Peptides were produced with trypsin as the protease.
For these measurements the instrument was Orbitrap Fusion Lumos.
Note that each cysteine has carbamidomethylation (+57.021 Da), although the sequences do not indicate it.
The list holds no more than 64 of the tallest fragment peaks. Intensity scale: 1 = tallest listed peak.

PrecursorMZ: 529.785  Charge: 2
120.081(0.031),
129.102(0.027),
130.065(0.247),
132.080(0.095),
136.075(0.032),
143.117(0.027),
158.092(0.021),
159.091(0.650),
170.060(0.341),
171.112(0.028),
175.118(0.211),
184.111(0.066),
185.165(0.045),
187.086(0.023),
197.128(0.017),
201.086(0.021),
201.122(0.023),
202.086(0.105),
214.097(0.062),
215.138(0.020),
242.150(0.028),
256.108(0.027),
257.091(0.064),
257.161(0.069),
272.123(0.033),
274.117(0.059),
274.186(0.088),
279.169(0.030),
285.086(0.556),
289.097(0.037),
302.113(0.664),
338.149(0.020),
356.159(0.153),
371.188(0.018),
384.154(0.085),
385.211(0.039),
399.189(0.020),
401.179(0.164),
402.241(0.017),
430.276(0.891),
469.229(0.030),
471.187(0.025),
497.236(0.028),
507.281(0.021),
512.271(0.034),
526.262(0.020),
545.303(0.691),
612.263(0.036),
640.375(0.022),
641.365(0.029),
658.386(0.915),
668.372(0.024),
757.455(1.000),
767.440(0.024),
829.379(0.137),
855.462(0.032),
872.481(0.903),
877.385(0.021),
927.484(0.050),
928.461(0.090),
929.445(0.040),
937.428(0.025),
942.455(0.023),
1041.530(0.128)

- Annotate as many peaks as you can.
  158.092,y1-NH3
159.091,imm(W)
175.118,y1
257.161,y2-NH3
272.123,internal-DGV
274.117,a2
274.186,y2
302.113,b2
371.188,internal-DGVV
401.179,b3
430.276,y4
545.303,y5
640.375,y6-H2O
641.365,y6-NH3
658.386,y6
757.455,y7
855.462,y8-NH3
872.481,y8

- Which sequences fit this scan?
    WDVLDGVVR [99%]